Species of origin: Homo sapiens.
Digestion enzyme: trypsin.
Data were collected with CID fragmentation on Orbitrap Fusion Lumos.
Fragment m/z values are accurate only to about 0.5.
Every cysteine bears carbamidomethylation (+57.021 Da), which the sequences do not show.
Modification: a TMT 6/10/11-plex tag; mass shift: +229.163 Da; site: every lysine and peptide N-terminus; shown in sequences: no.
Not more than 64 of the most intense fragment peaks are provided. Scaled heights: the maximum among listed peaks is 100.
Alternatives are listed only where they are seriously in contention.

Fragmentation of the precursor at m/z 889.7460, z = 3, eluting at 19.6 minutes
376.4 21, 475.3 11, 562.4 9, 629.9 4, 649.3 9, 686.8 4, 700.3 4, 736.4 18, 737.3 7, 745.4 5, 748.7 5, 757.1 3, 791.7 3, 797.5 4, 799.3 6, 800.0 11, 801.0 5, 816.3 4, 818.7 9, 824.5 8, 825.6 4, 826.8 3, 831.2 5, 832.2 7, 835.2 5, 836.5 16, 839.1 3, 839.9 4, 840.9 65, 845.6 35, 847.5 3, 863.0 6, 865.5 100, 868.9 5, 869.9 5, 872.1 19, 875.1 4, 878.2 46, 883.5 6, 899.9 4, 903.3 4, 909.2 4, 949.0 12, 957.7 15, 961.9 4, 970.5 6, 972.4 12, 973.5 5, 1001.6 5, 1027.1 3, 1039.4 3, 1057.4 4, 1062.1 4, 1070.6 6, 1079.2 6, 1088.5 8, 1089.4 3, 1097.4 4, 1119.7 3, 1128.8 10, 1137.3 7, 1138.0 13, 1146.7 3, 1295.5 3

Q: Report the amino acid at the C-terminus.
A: It is lysine (K).

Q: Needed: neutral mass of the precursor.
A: It comes to 2666.216 Da, via (m/z − 1.00728) × 3.

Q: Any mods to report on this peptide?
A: Yes; phosphorylation on S8.

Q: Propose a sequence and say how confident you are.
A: QSDGQTGS[+79.9663]PQNSNSSFSSSVK [fairly high, 85%]; or QSDGQT[+79.9663]GSPQNSNSSFSSSVK [very low, 5%]
The site of the modification is ambiguous.

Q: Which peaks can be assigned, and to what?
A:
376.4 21 y1, 475.3 11 y2, 562.4 9 y3, 629.9 4 y10++, 649.3 9 y4, 686.8 4 y11++, 700.3 4 unknown, 736.4 18 y5, 737.3 7 y5 isotope, 745.4 5 b5, 748.7 5 unknown, 757.1 3 unknown, 791.7 3 unknown, 797.5 4 unknown, 799.3 6 y13++, 800.0 11 unknown, 801.0 5 unknown, 816.3 4 unknown, 818.7 9 unknown, 824.5 8 unknown, 825.6 4 unknown, 826.8 3 unknown, 831.2 5 unknown, 832.2 7 unknown, 835.2 5 unknown, 836.5 16 unknown, 839.1 3 unknown, 839.9 4 unknown, 840.9 65 unknown, 845.6 35 unknown, 847.5 3 unknown, 863.0 6 unknown, 865.5 100 y6-H2O, 868.9 5 unknown, 869.9 5 unknown, 872.1 19 unknown, 875.1 4 unknown, 878.2 46 unknown, 883.5 6 y6, 899.9 4 unknown, 903.3 4 b7, 909.2 4 unknown, 949.0 12 unknown, 957.7 15 unknown, 961.9 4 y16++, 970.5 6 y7, 972.4 12 b8-H3PO4, 973.5 5 b8-H3PO4 isotope, 1001.6 5 unknown, 1027.1 3 unknown, 1039.4 3 unknown, 1057.4 4 unknown, 1062.1 4 unknown, 1070.6 6 unknown, 1079.2 6 unknown, 1088.5 8 unknown, 1089.4 3 unknown, 1097.4 4 unknown, 1119.7 3 unknown, 1128.8 10 unknown, 1137.3 7 unknown, 1138.0 13 unknown, 1146.7 3 unknown, 1295.5 3 b10

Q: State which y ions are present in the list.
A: y1, y2, y3, y4, y5, y6, y7, y10, y11, y13 and y16.

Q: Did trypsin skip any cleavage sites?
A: No site was missed.

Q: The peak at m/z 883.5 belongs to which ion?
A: The ion y6 gives the peak at m/z 883.5; it corresponds to the last 6 residues (FSSSVK), charge 1+.

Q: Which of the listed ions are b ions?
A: b5, b7 and b10.